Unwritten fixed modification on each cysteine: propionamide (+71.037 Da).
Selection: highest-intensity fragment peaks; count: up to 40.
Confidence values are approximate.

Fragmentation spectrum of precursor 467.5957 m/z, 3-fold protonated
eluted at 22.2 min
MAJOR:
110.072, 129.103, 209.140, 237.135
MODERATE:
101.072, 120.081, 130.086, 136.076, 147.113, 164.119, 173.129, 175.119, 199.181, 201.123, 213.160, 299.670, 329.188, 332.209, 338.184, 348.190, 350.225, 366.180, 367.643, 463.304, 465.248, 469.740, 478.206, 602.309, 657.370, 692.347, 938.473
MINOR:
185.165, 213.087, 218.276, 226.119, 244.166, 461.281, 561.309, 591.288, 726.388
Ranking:
* HVLIPDAGHISNK (0.99)
Mods: none
Molecular formula: C62H101N19O18
Calculated monoisotopic mass: 1399.7572 Da
Precursor mass error: +5.8 ppm
Intensity explained: 70%
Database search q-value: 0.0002
Measured neutral mass: 1399.765 Da
Order taken from the database: H1-V2, P5-D6, A7-G8, H9-I10, S11-N12
Ions assigned: immonium H at 110.07; y1-H2O at 129.10; y1-NH3 at 130.09; y1 at 147.11; int IS-CO at 173.13; int VL-CO at 185.17; int IS at 201.12; a2 at 209.14; int PD at 213.09; int VL at 213.16; b2 at 237.14; y5++ at 299.67; b6-H2O++ at 329.19; b3-H2O at 332.21; int HIS at 338.18; y3 at 348.19; b4 at 463.30; y9++ at 469.74; int PDAGH at 478.21; int PDAGHI at 591.29; b6-H2O at 657.37; y7 at 726.39; y9 at 938.47

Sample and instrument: The proteins underwent trypsin digestion. Spectrometer: Q Exactive.